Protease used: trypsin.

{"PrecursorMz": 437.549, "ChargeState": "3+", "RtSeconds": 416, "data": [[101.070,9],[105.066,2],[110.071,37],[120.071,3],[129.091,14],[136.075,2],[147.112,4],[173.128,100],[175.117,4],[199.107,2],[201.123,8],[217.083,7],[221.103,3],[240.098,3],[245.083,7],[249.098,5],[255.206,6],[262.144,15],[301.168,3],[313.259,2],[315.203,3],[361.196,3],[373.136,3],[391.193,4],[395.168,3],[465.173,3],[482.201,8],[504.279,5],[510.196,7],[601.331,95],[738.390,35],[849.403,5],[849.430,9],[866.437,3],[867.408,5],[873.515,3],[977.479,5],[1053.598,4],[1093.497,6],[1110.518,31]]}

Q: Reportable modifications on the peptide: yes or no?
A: No, there is none to report.

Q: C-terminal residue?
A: Arginine [R].

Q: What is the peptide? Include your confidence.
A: SIDEQHPLESR [very strong]

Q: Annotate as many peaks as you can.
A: 101.070: imm. Q | 110.071: imm. H | 173.128: a2+ | 175.117: y1+ | 201.123: b2+ | 217.083: int ES | 301.168: y5++ | 373.136: int DEQ | 391.193: y3+ | 395.168: int EQH | 504.279: y4+ | 510.196: int DEQH | 601.331: y5+ | 738.390: y6+ | 849.430: y7-NH3+ | 866.437: y7+ | 977.479: y8-H2O+ | 1093.497: y9-NH3+ | 1110.518: y9+

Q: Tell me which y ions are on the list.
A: y1, y3, y4, y5, y6, y7 and y9.